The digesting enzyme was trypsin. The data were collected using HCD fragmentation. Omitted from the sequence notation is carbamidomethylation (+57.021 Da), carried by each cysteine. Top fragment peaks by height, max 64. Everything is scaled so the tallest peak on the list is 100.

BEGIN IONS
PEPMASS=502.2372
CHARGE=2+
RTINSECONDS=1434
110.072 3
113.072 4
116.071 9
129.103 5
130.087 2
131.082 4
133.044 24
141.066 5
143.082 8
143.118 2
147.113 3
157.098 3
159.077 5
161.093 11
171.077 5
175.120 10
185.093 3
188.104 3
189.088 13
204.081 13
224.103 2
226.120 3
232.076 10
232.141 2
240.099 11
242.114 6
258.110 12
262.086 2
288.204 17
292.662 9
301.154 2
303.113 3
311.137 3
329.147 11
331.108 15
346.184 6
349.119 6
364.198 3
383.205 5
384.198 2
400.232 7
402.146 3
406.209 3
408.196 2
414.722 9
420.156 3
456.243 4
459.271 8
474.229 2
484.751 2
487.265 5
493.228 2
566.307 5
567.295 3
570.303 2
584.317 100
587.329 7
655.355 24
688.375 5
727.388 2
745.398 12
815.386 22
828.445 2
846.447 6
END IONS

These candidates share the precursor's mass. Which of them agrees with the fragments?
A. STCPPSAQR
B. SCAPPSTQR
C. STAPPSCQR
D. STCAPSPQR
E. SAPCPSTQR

STCAPSPQR, labeled D. Matching the b and y ions to the spectrum gives 6 for A, 1 for B, 4 for C, 11 for D and 2 for E.

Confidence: secure, 99%
Peak annotations:
ion	m/z
y5	584.32
y6	655.36
Imm-C(cam)	133.04
y7	815.39
b3-H2O	331.11
int(CA-CO)	204.08
b2	189.09
a2	161.09
int(CA)	232.08
y1	175.12
y5^2+	292.66
y3	400.23
b3	349.12
b2-H2O	171.08
y4	487.27
y3-NH3	383.21
y5-H2O	566.31
y5-NH3	567.30
int(PS)	185.09
b4-H2O	402.15
int(PS-CO)	157.10
int(PQ)	226.12
b4	420.16
prec-H2O^2+	493.23
y7^2+	408.20
int(TC)	262.09